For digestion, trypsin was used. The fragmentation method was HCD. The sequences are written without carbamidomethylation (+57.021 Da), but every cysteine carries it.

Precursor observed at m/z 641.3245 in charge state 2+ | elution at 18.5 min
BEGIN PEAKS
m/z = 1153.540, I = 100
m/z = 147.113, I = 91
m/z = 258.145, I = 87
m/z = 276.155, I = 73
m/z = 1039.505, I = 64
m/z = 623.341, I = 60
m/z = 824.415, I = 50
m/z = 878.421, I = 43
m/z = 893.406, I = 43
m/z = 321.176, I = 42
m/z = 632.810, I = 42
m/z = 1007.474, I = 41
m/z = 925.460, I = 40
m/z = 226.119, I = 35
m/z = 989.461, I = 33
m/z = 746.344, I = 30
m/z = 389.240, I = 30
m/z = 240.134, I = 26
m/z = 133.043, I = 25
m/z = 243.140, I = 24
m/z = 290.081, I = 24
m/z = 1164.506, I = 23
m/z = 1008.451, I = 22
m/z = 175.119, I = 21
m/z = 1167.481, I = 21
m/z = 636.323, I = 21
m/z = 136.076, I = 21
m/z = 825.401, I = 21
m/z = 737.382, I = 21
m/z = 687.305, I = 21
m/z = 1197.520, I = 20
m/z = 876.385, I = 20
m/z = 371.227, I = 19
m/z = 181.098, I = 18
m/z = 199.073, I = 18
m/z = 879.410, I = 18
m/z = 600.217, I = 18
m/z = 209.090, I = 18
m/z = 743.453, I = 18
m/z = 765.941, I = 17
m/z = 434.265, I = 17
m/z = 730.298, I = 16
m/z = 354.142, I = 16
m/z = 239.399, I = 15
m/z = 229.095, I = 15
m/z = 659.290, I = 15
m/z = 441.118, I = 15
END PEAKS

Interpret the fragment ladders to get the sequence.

From precursor m/z 641.3245 and charge 2+, the neutral mass comes to 1280.634 Da.

y series from the C-terminal end, starting value H2O + H+ (19.018):
y1 147.113: +128.095 = K
y2 276.155: +129.042 = E
y3 389.240: +113.085 = L/I
y5 623.341: +234.101 = a gap (could be A + Y, or F + S, or H + P, in either order)
y6 737.382: +114.041 = N
y7 824.415: +87.033 = S
y8 925.460: +101.045 = T
y9 1039.505: +114.045 = N
y10 1153.540: +114.035 = N
Last y ion to MH+: 128.10 = K

b ions: N-terminus first, starting mass one proton (1.007):
b ion 746.344: +745.337 = a stretch of undetermined residues
b ion 893.406: +147.062 = F
End of the b ladder to MH+ - H2O: 370.23 = a stretch of undetermined residues

From b 746.344, y 623.341 and the neutral mass: 87.04 = S

Calculated mass 1280.636 Da; matched peptide KNNTSNSFLEK. Telling L from I takes more than these masses.

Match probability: 99%
Labelled peaks:
  147.113 y1
  226.119 b2-NH3
  229.095 int. NN
  258.145 y2-H2O
  276.155 y2
  371.227 y3-H2O
  389.240 y3
  623.341 y5
  632.810 precursor-NH3++
  737.382 y6
  746.344 b7
  824.415 y7
  876.385 b8-NH3
  893.406 b8
  925.460 y8
  989.461 b9-NH3
  1039.505 y9
  1153.540 y10